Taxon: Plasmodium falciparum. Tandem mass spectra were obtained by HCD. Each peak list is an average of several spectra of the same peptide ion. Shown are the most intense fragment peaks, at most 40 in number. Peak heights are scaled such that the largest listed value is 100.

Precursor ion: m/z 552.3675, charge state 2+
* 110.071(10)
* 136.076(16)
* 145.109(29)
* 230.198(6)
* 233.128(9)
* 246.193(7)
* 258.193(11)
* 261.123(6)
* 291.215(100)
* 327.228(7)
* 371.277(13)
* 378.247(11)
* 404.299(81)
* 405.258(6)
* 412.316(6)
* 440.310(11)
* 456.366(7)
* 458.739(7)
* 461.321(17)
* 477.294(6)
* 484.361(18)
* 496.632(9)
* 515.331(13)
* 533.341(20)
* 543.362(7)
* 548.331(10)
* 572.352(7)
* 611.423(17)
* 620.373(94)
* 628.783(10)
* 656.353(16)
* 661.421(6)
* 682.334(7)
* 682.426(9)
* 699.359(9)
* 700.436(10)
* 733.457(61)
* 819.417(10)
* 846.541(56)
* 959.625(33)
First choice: (itraq4)-IILSEIK(itraq4), secure, 99%
Mods: an iTRAQ 4-plex tag on the N-terminus and an iTRAQ 4-plex tag on K7
Chemical formula: C46[13C]6H94N10[15N]2O13
Theoretical neutral mass: 1102.7205 Da
Fragment matches: [(291.215, "y1 +K(itraq4)"), (404.299, "y2 +I"), (533.341, "y3 +E"), (620.373, "y4 +S"), (733.457, "y5 +L"), (846.541, "y6 +I"), (258.193, "b1 +(itraq4)-I"), (371.277, "b2 +I"), (484.361, "b3 +L"), (700.436, "b5 +SE"), (515.331, "y3-H2O"), (682.426, "b5-H2O"), (230.198, "a1"), (456.366, "a3"), (543.362, "parent-H2O²⁺"), (145.109, "cleaved tag")]